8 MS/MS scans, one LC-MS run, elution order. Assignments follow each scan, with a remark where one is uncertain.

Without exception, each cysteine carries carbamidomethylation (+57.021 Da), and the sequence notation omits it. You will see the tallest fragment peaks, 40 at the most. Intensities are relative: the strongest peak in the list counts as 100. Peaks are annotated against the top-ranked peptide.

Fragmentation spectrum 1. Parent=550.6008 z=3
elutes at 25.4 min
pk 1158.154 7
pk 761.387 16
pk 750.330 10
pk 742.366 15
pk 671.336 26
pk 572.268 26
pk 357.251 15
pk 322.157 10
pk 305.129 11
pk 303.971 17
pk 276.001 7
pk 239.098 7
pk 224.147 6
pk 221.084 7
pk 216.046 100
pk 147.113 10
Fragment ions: 147.113 y(1) +K; 357.251 y(3) +PL; 761.387 y(6) +EM[+15.9949]Q; 572.268 b(5); 671.336 b(6) +V
Peptide matches:
  KQDEAVAM[+15.9949]EM[+15.9949]QPLK 90%
Mods: oxidation on M8 and oxidation on M10
Chemical formula: C68H116N18O25S2
Precursor error: +0.3 ppm
Bond coverage: 5 of 13
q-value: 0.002
From protein: Calcium-transporting ATPase (atp2b3a, A0A8M2BEB4)
Neutral mass: 1648.781 Da
Order not shown by the fragments: K1-A5, A7-M8, E9-Q11, P12-L13

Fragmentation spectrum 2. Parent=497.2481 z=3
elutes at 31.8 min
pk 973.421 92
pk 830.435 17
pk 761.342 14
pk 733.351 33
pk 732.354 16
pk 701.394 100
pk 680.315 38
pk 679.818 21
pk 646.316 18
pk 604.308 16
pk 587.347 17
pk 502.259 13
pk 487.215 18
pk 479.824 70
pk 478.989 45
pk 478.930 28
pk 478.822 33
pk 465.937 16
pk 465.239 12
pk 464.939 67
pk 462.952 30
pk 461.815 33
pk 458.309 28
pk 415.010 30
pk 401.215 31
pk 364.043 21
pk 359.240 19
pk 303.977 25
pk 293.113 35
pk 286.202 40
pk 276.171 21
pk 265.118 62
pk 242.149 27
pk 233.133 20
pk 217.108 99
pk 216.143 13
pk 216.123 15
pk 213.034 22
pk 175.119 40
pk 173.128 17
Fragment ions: 175.119 y(1) +R; 401.215 y(3) +PE; 502.259 y(4) +T; 646.316 y(6) +GS; 761.342 y(7) +D; 973.421 y(9) +PD; 487.215 y(9)++; 242.149 b(2) +IQ; 679.818 y(12)-H2O++; 680.315 y(12)-NH3++
Peptide matches:
  IQFKPDDGSTPER 99%
Mods: none
Chemical formula: C64H100N18O23
Precursor error: +1.1 ppm
Bond coverage: 7 of 12
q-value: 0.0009
From protein: Far upstream element-binding protein 1 isoform X1 (fubp1, A0AB32TXQ2)
Neutral mass: 1488.722 Da
Order not shown by the fragments: I1-Q2, F3-K4, P5-D6, G8-S9, P11-E12

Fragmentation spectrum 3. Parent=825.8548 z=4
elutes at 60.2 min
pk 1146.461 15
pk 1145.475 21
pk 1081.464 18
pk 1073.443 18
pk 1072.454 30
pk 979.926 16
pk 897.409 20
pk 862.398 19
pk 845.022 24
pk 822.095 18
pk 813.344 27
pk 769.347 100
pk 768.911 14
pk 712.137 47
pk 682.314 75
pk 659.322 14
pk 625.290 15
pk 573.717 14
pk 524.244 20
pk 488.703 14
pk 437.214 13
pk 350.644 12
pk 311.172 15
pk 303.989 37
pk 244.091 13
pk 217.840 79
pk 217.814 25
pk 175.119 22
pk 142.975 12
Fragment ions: 175.119 y(1) +R; 437.214 y(3) +FD; 524.244 y(4) +S; 625.290 y(5) +T; 682.314 y(6) +G; 769.347 y(7) +S; 897.409 y(8) +Q; 979.926 b(16)++; 1145.475 b(19)++ +TTE; 813.344 b(13)-H2O++; 1072.454 b(18)-NH3++; 244.091 EN internal
Peptide matches:
  M[+15.9949]TVAHM[+15.9949]WFDNQIHEADTTENQSGTSFDR 90%
Mods: oxidation on M1 and oxidation on M6
Chemical formula: C138H202N40O51S2
Precursor error: +0.5 ppm
Bond coverage: 9 of 27
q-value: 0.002
Neutral mass: 3299.390 Da
Order not shown by the fragments: M1-D16, T17-E19, F26-D27

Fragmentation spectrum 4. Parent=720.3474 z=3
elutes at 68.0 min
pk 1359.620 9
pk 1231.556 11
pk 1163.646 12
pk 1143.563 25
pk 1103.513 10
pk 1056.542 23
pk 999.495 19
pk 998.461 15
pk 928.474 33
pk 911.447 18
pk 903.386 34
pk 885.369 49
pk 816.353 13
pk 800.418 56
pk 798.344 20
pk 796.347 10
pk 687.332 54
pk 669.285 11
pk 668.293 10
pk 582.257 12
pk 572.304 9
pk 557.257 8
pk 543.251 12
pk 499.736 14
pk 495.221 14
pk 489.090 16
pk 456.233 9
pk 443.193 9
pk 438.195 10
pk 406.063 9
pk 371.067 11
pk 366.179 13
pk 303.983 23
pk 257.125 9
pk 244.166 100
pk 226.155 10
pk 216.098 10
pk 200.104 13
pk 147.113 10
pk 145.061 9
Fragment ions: 147.113 y(1) +K; 244.166 y(2) +P; 572.304 y(5) +DNV; 687.332 y(6) +D; 800.418 y(7) +I; 928.474 y(8) +Q; 1056.542 y(10) +GA; 1143.563 y(11) +S; 366.179 b(3) +DLH; 495.221 b(4) +E; 582.257 b(5) +S; 669.285 b(6) +S; 816.353 b(7) +F; 903.386 b(8) +S; 1103.513 b(10) +LS; 1231.556 b(12) +GA; 1359.620 b(13) +Q; 226.155 y(2)-H2O; 911.447 y(8)-NH3; 456.233 y(8)-NH3++; 798.344 b(7)-H2O; 885.369 b(8)-H2O; 443.193 b(8)-H2O++; 998.461 b(9)-H2O; 499.736 b(9)-H2O++; 543.251 b(10)-H2O++; 145.061 SG internal; 200.104 AQ internal; 216.098 SGA internal; 257.125 GAQ internal
Peptide matches:
  DLHESSFSLSGAQIDDNVPK 99%
Mods: none
Chemical formula: C92H143N25O35
Precursor error: +1.2 ppm
Bond coverage: 14 of 19
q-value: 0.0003
From protein: Collapsin response mediator protein 5.1 (dpysl5a, Q52PJ7)
Neutral mass: 2158.020 Da
Order not shown by the fragments: D1-H3, G11-A12, D16-V18

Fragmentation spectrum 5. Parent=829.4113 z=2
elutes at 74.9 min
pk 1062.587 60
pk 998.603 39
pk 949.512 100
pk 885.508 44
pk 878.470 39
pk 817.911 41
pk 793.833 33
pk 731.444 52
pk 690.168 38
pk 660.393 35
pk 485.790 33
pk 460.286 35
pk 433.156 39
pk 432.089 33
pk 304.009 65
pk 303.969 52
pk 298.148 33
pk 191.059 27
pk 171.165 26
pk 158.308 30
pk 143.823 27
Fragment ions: 460.286 y(4); 660.393 y(6) +TV; 731.444 y(7) +A; 878.470 y(8) +M[+15.9949]; 949.512 y(9) +A; 1062.587 y(10) +I; 885.508 y(9)-CH4SO; 433.156 SSEE internal
Peptide matches:
  YSSEEIAM[+15.9949]ATVTALR 90%
Mods: oxidation on M8
Chemical formula: C70H116N18O26S
Precursor error: +3.1 ppm
Bond coverage: 6 of 14
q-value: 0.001
From protein: Fructose-bisphosphate aldolase C-B (aldocb, Q8JH70)
Neutral mass: 1656.808 Da
Order not shown by the fragments: Y1-E5, T10-V11, T12-R15

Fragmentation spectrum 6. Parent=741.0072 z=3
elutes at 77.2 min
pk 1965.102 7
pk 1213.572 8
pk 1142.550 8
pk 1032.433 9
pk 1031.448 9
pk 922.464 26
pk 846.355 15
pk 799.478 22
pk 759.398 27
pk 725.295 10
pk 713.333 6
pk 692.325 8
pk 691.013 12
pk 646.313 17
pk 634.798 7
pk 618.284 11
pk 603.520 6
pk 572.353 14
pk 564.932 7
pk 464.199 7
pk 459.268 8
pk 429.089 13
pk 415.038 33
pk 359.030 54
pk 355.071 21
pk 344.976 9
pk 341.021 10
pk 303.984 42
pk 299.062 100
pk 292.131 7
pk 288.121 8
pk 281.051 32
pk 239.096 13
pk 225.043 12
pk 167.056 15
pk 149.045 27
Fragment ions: 646.313 y(5); 759.398 y(6) +L; 922.464 y(7) +Y; 1142.550 y(9) +GY; 1213.572 y(10) +A; 288.121 b(3) +ASE; 692.325 b(6) +YQL
Peptide matches:
  ASEYQLNDSAGYYLNDLER 90%
Mods: none
Chemical formula: C96H141N25O36
Precursor error: +1.2 ppm
Bond coverage: 7 of 18
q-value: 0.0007
From protein: Guanine nucleotide-binding protein (G protein), alpha transducing activity polypeptide 1 (gnat1, Q90WX6)
Neutral mass: 2220.000 Da
Order not shown by the fragments: A1-E3, Y4-L6, N7-S9, G11-Y12, N15-R19

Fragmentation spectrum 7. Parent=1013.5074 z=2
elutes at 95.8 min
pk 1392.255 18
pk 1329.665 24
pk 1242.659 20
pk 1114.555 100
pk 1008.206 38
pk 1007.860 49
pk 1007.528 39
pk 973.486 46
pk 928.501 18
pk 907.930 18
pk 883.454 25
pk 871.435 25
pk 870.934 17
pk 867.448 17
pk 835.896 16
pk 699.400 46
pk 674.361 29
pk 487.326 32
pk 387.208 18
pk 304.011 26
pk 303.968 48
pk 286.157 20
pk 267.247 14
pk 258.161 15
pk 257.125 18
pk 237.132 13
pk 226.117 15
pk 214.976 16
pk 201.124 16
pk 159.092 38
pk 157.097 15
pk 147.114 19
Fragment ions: 674.361 y(5); 1114.555 y(9); 1242.659 y(10) +K; 1329.665 y(11) +S; 870.934 y(14)++ +TYF; 286.157 b(2) +WV; 387.208 b(3) +T; 258.161 a(2); 159.092 imm. W; 871.435 y(14)++ isotope
Peptide matches:
  WVTYFSKPDIDAWELR 45%
  WVTYFSKPDLDAWELR 45%
Neutral mass: 2025.000 Da

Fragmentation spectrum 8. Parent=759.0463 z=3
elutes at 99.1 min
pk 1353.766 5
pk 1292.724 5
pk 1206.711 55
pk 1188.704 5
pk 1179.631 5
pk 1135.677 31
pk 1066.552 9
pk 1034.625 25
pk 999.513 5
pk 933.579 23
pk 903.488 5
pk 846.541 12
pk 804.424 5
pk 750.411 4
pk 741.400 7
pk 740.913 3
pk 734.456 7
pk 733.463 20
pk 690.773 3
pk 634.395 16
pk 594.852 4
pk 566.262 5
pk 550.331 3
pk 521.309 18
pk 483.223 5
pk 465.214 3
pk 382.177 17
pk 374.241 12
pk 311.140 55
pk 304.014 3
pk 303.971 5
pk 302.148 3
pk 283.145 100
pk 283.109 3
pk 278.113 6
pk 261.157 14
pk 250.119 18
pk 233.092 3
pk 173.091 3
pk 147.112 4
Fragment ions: 147.112 y(1) +K; 804.424 y(7); 903.488 y(8) +V; 1066.552 y(9) +Y; 1179.631 y(10) +I; 1292.724 y(11) +L; 999.513 y(17)++; 278.113 b(2) +NY; 250.119 a(2)
Peptide matches:
  NYFENTDVLIYVIDSADRK 90%
Mods: none
Chemical formula: C102H155N25O34
Precursor error: +0.1 ppm
Bond coverage: 7 of 18
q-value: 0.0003
From protein: ADP-ribosylation factor-like protein 3 (arl3, Q1MTE5)
Neutral mass: 2274.117 Da
Order not shown by the fragments: N1-Y2, F3-V8, I13-R18
Looks chimeric with: YFATTSIVLFLNK (2+), giving 261.157 y(2); 311.140 b(2); 374.241 y(3); 382.177 b(3); 483.223 b(4); 521.309 y(4); 634.395 y(5); 733.463 y(6); 846.541 y(7); 933.579 y(8); 1034.625 y(9); 1135.677 y(10); 1206.711 y(11)

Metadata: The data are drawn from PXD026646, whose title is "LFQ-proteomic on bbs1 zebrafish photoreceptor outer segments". The origin of the sample is Danio rerio. Study of the role of Bbs1/BBSome in zebrafish photoreceptor outer segment protein composition. Outer segments were mechanically isolated and sucrose-gradient enriched from adult (5 month) zygotic bbs1 mutants and wild-type sibling controls (4 pooled samples each) and analysed by label-free quantitative proteomics. Outer segments isolated from dissected retinae, sucrose gradient enrichment, iST kit digestion (trypsin), iRT spike-in; nanoLC C18 (M-Class) on Q Exactive HF-X, DDA top20 HCD, label-free quantification. Sample details: material: photoreceptor outer segments (retina); genotype: wild type sibling; time: adult, 5 months; extract: sucrose gradient enriched outer segments. Proteolysis: trypsin. Fragmentation was done with HCD.